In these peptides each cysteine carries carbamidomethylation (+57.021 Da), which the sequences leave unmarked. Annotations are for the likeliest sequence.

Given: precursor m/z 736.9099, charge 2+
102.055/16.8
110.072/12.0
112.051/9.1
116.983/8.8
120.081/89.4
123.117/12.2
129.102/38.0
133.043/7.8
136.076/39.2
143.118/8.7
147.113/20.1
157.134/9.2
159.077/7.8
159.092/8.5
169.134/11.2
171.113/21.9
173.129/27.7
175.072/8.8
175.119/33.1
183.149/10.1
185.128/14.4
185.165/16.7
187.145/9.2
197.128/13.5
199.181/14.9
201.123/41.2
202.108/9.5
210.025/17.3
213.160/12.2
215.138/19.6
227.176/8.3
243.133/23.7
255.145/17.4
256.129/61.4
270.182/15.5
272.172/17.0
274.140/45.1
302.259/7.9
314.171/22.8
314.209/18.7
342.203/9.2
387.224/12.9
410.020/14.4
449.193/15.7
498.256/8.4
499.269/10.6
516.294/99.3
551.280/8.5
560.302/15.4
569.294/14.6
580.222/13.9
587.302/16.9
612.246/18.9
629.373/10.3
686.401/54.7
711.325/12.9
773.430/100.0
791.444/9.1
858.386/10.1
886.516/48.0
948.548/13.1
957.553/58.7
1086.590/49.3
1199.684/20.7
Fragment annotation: 102.055 -> imm(E) | 120.081 -> imm(F) | 143.118 -> internal GI-CO | 157.134 -> internal AI-CO | 171.113 -> internal GI | 173.129 -> internal IS-CO | 175.072 -> b2 | 175.119 -> y1 | 185.128 -> internal AI | 185.165 -> internal VL-CO | 201.123 -> internal IS | 213.160 -> internal VL | 215.138 -> internal LE-CO | 243.133 -> internal LE | 255.145 -> y2-NH3 | 256.129 -> b3-H2O | 272.172 -> y2 | 274.140 -> b3 | 314.171 -> internal LEA | 342.203 -> internal VLE | 387.224 -> b4 | 498.256 -> b5-H2O | 499.269 -> y4-NH3 | 516.294 -> y4 | 569.294 -> b6-H2O | 587.302 -> b6 | 629.373 -> y5 | 686.401 -> y6 | 773.430 -> y7 | 886.516 -> y8 | 957.553 -> y9 | 1086.590 -> y10 | 1199.684 -> y11
Top candidate: SSVLEAISGIPFPR
Certainty: very strong
PTMs: none
Error: +1.2 ppm
Backbone bonds with an ion: 11 of 13
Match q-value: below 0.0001

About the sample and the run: The material is from Ectocarpus siliculosus. enzyme=trypsin. Spectra from Q Exactive HF-X, fragmentation method HCD.